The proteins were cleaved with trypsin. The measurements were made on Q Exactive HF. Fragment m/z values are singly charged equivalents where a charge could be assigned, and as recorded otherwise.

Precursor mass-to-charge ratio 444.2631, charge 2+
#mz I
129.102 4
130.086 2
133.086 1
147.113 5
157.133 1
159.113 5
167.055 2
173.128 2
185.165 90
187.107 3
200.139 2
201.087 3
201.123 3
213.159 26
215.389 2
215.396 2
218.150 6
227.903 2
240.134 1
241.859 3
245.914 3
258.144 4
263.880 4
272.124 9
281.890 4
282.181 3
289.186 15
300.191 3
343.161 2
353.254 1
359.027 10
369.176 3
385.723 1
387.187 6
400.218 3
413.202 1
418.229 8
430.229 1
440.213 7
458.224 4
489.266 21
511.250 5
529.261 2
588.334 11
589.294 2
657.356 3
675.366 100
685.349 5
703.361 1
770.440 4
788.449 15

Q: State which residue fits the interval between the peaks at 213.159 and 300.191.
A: The peaks are 87.032 apart, matching serine (S) with residue mass 87.032.

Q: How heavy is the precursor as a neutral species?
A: 886.512 Da, from (m/z − 1.00728) × 2.

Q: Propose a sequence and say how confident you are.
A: VLSVAEAAK
Est. probability: 99%

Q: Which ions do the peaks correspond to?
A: y1 = 147.113, y2 = 218.150, y3 = 289.186, y4 = 418.229, y5 = 489.266, y6 = 588.334, y7 = 675.366, y8 = 788.449, b2 = 213.159, b3 = 300.191, y1-H2O = 129.102, y1-NH3 = 130.086, y2-H2O = 200.139, y2-NH3 = 201.123, y4-H2O = 400.218, y7-H2O = 657.356, y8-H2O = 770.440, y8-H2O 2+ = 385.723, b3-H2O = 282.181, a2 = 185.165, internal-SV-CO = 159.113, internal-SV = 187.107, internal-AE = 201.087, internal-SVA-H2O = 240.134, internal-SVA = 258.144, internal-AEA = 272.124, internal-AEAA = 343.161, internal-SVAE = 387.187

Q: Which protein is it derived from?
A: Ketol-acid reductoisomerase (NADP(+)) (ilvC, P29107), residues 64 to 72.

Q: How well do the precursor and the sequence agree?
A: Theoretical m/z 444.2635; mass error -0.8 ppm.